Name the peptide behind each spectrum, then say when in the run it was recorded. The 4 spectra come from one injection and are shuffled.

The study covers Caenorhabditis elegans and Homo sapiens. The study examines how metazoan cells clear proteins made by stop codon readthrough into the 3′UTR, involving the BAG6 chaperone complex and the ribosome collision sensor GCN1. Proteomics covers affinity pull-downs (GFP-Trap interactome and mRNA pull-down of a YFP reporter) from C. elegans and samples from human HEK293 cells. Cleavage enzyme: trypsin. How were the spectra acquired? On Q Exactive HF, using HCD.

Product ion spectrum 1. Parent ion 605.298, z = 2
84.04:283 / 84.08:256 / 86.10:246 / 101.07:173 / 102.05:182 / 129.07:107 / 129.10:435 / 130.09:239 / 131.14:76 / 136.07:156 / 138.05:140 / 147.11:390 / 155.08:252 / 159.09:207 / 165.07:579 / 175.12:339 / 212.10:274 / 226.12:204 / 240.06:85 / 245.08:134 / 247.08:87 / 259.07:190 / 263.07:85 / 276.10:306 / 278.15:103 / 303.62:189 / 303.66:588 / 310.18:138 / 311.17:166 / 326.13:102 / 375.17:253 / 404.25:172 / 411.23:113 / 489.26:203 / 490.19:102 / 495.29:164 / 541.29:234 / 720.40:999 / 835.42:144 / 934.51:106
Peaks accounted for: y1+ = 147.11, y2+ = 310.18, y3+ = 495.29, y5+ = 720.40, y6+ = 835.42, y7+ = 934.51, b2+ = 276.10, b3+ = 375.17, b4+ = 490.19, y1-H2O+ = 129.10, y1-NH3+ = 130.09, y4-NH3++ = 303.66, b2-CH4SO+ = 212.10, b2-NH3+ = 259.07, b3-CH4SO+ = 311.17, PQ internal = 226.12, PQK[Carbamidomethyl] internal = 411.23, Imm-Q-NH3 = 84.04, Imm-K-NH3 = 84.08, Imm-Q = 101.07, Imm-Y = 136.07
Plausible peptides:
* M[Oxidation]QVDPQK[Carbamidomethyl]YK, probable, 90%
RT (min): 17.3

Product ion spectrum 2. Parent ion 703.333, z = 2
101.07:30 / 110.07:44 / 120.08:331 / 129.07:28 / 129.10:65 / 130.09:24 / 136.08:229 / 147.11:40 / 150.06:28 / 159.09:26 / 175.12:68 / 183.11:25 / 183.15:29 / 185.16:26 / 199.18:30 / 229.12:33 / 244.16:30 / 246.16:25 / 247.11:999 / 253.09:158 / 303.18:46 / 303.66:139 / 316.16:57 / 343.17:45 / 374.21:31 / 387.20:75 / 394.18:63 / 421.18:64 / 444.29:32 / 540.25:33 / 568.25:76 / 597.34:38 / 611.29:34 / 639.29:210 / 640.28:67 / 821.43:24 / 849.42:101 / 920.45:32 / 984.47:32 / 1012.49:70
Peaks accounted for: y1+ = 150.06, y2+ = 247.11, y3+ = 394.18, b2+ = 253.09, b4+ = 421.18, b5+ = 568.25, b6+ = 639.29, b8+ = 849.42, b9+ = 1012.49, a5+ = 540.25, a6+ = 611.29, a8+ = 821.43, PAF internal = 316.16, PLY internal = 374.21, PAFA internal = 387.20, PAFAPL internal = 597.34, Imm-H = 110.07, Imm-F = 120.08, Imm-Y = 136.08
Plausible peptides:
* DHPAFAPLYFPM, secure, 99%
RT (min): 122.0

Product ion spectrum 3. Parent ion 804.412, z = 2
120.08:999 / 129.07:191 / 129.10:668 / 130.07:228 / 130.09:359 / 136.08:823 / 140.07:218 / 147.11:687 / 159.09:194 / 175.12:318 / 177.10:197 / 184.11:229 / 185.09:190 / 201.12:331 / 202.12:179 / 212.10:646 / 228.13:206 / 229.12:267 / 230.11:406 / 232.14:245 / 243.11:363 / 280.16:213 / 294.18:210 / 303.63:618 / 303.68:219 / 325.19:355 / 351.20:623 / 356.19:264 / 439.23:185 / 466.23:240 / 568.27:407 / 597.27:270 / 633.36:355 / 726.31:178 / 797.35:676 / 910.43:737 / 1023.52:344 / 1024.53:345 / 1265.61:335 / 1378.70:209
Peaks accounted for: y1+ = 147.11, y2+ = 294.18, y3+ = 351.20, y4+ = 466.23, y5+ = 597.27, y6+ = 726.31, y7+ = 797.35, y8+ = 910.43, y9+ = 1023.52, y11+ = 1265.61, y12+ = 1378.70, b2+ = 230.11, y1-H2O+ = 129.10, y1-NH3+ = 130.09, b2-H2O+ = 212.10, b3-H2O+ = 325.19, b4-H2O+ = 439.23, b5-NH3+ = 568.27, a2+ = 202.12, IN internal = 228.13, NQ internal = 243.11, INQ internal = 356.19, Imm-F = 120.08, y9+ isotope = 1024.53
Plausible peptides:
* QTINQLLAEMDGFK, secure, 99%
RT (min): 110.5

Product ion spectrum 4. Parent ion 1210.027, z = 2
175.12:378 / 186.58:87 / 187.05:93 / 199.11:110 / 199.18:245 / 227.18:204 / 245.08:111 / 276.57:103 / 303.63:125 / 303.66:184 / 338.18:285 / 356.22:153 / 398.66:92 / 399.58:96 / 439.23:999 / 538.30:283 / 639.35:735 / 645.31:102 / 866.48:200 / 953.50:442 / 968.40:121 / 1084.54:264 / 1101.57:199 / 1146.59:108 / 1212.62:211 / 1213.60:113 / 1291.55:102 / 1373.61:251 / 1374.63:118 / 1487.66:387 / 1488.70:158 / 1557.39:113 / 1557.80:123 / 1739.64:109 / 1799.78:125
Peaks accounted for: y1+ = 175.12, y2+ = 338.18, y3+ = 439.23, y4+ = 538.30, y5+ = 639.35, y7+ = 866.48, y8+ = 953.50, y9+ = 1084.54, y10+ = 1213.60, y11+ = 1373.61, y12+ = 1487.66, b2+ = 227.18, b3+ = 356.22, a2+ = 199.18, ED internal = 245.08
Plausible peptides:
* LIEAEDNM[Oxidation]NC[Carbamidomethyl]Q[Deamidated]MSNITVTYR, probable, 85%
* LIEAEDNM[Oxidation]N[Deamidated]C[Carbamidomethyl]QMSNITVTYR, outside chance, 10%
RT (min): 73.6